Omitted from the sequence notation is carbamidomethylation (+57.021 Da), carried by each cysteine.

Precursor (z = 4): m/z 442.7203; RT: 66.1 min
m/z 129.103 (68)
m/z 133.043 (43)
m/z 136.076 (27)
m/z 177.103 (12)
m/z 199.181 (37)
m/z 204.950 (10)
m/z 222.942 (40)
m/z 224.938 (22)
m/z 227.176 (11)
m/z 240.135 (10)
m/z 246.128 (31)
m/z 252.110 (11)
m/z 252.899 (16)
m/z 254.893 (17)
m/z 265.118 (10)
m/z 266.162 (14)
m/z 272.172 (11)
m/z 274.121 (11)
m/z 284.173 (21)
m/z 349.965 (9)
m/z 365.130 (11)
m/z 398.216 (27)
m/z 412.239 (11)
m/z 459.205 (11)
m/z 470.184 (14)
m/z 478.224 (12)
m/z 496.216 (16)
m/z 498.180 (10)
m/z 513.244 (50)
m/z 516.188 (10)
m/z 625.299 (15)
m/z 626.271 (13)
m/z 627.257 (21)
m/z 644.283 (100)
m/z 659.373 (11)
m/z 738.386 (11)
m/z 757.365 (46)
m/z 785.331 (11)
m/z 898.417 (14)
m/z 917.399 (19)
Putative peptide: LLKEYGFCIMDNHK [secure, 99%]
Formula: C79H122N20O22S2
Calculated mass: 1766.8484 Da
Error: +2.1 ppm
Intensity explained: 69%
Protein: DNA topoisomerase 1 (TOP1, P11387)
Position in protein: 334-347
Taxon: Homo sapiens
Neutral mass: 1766.852 Da
Order not fixed by the main ion series: K3-F7, H13-K14
Interpreted peaks:
y1-H2O 129.10
immonium C(cam) 133.04
immonium Y 136.08
a2 199.18
b2 227.18
internal CI-CO 246.13
internal NH 252.11
y2-H2O 266.16
internal CI 274.12
y2 284.17
internal GFC 365.13
y3 398.22
y7 2+ 459.21
y4-NH3 496.22
internal MDNH 498.18
y4 513.24
y5-H2O 626.27
y5-NH3 627.26
y5 644.28
y6 757.37
y7 917.40

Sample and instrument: Origin (species): Homo sapiens. Conditions of this sample: treatment: SP1 motif DNA; method: label-free; reduction/alkylation: DTT and iodoacetamide. The proteins were cleaved with trypsin. These are HCD spectra.